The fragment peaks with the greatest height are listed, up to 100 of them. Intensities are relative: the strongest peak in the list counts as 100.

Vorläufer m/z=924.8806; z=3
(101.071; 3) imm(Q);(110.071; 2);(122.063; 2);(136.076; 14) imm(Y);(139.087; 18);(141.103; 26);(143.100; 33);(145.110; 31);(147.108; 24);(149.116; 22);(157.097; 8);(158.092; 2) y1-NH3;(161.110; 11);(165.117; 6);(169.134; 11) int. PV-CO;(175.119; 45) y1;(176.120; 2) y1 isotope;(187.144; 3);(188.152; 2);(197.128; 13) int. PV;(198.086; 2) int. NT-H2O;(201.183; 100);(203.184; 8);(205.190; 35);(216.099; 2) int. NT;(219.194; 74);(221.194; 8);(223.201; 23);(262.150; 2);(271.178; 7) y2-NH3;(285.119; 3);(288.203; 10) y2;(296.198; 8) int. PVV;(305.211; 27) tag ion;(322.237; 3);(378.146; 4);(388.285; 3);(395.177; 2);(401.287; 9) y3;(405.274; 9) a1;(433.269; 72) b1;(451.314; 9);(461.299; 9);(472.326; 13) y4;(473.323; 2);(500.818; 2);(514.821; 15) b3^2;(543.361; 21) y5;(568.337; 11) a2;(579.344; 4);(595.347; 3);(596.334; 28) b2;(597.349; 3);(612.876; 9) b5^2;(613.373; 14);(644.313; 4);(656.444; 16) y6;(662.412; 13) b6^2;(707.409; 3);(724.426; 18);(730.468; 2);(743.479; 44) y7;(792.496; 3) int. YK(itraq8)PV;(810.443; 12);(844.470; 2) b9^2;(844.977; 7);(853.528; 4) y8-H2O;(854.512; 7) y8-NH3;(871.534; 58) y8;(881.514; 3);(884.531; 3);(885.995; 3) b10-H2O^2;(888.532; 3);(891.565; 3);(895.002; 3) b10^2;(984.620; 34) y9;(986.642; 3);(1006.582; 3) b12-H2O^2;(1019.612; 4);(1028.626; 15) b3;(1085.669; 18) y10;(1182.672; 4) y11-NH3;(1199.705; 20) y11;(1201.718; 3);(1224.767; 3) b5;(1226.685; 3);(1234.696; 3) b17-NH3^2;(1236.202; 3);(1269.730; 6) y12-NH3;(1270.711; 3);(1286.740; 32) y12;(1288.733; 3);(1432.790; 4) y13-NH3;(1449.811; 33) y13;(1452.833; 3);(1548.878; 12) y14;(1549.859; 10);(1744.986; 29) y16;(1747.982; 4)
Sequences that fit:
1. (itraq8)-QYK(itraq8)PVVYSNTIQSLAAILR (high)
PTMs: an iTRAQ 8-plex tag on the N-terminus and an iTRAQ 8-plex tag on K3
Chemical formula: C113[13C]14H210N32[15N]2O34
Calculated monoisotopic mass: 2771.6159 Da
Precursor mass error: +1.5 ppm
Explained intensity: 54%
Cleavages seen: 17 of 18
Protein: Guanine nucleotide-binding protein G(o) subunit alpha (A0A3Q1EXH1)
Observed mass: 2771.620 Da

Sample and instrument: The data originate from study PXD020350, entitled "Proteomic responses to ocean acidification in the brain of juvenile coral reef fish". Material from Acanthochromis polyacanthus was analysed. Conditions of this sample: material: whole brain; time: juvenile, 5 weeks old; extract: protein, tryptic peptides, SCX fractionated; mixed channels: control and elevated CO2 (short-term, long-term, inter-generational) for sensitive and tolerant parental phenotypes. Enzyme used for proteolysis: trypsin. The instrument in this experiment was Q Exactive HF.